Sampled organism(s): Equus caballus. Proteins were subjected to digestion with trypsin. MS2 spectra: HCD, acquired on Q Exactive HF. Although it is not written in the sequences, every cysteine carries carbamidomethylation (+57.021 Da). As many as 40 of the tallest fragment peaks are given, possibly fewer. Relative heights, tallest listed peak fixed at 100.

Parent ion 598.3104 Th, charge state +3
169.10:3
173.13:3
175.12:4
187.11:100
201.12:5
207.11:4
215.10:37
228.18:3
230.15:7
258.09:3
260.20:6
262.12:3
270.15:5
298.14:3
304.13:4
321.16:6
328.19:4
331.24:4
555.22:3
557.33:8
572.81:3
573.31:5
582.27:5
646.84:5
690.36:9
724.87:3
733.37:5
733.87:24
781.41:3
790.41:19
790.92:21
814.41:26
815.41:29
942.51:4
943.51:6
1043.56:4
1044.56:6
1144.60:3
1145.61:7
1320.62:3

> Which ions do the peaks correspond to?
y2 +IK 260.20, y5 +PEA 557.33, y7 +PC 814.41, y8 +K 942.51, y9 +T 1043.56, y10 +T 1144.60, y10²⁺ 572.81, y13²⁺ +SSF 733.37, b2 +DV 215.10, b3 +L 328.19, a2 187.11, internal LS-CO 173.13, internal LS 201.12, internal TK 230.15, internal PC 258.09, internal PEA 298.14

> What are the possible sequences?
DVLSSFTTKPCPEAIK
Certainty: 99%

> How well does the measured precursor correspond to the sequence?
Using the theoretical m/z of 598.3098, one obtains an error of +0.9 ppm.